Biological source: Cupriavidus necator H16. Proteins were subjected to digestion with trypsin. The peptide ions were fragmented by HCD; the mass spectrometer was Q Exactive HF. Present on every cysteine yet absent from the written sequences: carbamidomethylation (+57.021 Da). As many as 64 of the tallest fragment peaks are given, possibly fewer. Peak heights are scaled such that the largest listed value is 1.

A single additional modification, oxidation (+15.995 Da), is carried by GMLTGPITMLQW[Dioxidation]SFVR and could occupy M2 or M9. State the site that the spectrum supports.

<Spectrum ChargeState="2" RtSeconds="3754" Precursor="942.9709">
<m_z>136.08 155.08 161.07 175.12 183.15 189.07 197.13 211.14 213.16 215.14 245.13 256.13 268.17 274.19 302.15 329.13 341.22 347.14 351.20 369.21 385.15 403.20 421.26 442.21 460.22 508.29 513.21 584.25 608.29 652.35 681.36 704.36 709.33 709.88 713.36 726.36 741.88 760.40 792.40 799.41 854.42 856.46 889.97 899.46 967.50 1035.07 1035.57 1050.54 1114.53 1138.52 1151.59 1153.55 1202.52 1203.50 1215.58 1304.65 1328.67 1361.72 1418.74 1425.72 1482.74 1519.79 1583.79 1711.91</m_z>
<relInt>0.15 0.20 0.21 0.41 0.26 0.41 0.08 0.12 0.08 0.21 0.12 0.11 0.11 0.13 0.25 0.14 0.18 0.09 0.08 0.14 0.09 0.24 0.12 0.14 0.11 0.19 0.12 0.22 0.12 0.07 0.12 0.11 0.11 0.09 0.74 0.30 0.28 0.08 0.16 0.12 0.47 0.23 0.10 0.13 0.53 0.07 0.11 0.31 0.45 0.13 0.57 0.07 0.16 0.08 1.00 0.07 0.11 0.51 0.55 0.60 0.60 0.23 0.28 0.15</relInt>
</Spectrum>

Judged by y(11)++ at 713.36, y(9) at 1215.58 and y(11) at 1425.72, the fit is to M9 and not to M2. The modification is assigned to M9: GMLTGPITM[Oxidation]LQW[Dioxidation]SFVR.

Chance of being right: 90%
Fragment matches: int(GP) 155.08, a(2) 161.07, y(1) 175.12, int(PI-CO) 183.15, b(2) 189.07, int(LT-H2O) 197.13, int(PI) 211.14, int(LT) 215.14, int(TGP) 256.13, int(GPI) 268.17, y(2) 274.19, b(3) 302.15, int(LTGP) 369.21, b(4) 403.20, y(3) 421.26, b(5)-H2O 442.21, b(5) 460.22, y(4) 508.29, y(9)++ 608.29, b(7)-H2O 652.35, y(11)-CH4SO++ 681.36, y(11)-H2O++ 704.36, y(5)-NH3 709.33, y(12)-CH4SO++ 709.88, y(11)++ 713.36, y(5) 726.36, y(12)++ 741.88, y(13)-CH4SO++ 760.40, y(13)++ 792.40, y(6) 854.42, y(7) 967.50, y(8)-CH4SO 1050.54, y(8) 1114.53, y(9)-CH4SO 1151.59, y(9) 1215.58, y(10) 1328.67, y(11)-CH4SO 1361.72, y(12)-CH4SO 1418.74, y(11) 1425.72, y(12) 1482.74, y(13)-CH4SO 1519.79, y(13) 1583.79